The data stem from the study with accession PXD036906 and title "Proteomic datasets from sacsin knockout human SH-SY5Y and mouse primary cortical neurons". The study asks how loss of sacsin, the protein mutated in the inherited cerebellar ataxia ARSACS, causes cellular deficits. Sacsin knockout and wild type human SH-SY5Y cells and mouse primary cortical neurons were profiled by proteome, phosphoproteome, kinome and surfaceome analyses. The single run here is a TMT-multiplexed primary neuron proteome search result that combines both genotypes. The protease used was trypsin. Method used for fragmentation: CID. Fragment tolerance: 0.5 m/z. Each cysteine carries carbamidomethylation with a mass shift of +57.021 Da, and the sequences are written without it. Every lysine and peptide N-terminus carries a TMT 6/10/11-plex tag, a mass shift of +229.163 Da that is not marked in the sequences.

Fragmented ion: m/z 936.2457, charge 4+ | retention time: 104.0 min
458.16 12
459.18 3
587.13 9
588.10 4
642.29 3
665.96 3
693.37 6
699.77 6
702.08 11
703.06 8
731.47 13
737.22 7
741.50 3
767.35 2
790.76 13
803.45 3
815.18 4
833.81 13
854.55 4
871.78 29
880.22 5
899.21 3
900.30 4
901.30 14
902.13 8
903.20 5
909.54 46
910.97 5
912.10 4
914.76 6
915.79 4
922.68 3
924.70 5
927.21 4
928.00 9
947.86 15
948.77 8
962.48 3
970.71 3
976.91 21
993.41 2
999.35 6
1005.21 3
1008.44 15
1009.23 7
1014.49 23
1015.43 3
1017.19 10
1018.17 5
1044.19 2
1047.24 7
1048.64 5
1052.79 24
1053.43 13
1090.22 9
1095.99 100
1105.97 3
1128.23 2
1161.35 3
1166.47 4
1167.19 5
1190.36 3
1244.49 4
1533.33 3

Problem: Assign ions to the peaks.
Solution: 458.16 (y4) | 459.18 (y4 13C) | 587.13 (y5 or b1) | 702.08 (y6) | 767.35 (y13++) | 815.18 (y7) | 901.30 (y16-NH3++ or y16-H2O++) | 909.54 (y16++) | 928.00 (y22+++) | 962.48 (b10++) | 1017.19 (y9) | 1018.17 (y9 13C) | 1052.79 (b21+++ or y25+++) | 1095.99 (b13-H2O++ or b22+++) | 1244.49 (y11) | 1533.33 (y13)

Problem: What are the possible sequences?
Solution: KYPNKYESIIATLCENLDSLDEPDAR 0.99

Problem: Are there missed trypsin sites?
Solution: 2 (after K1 and K5).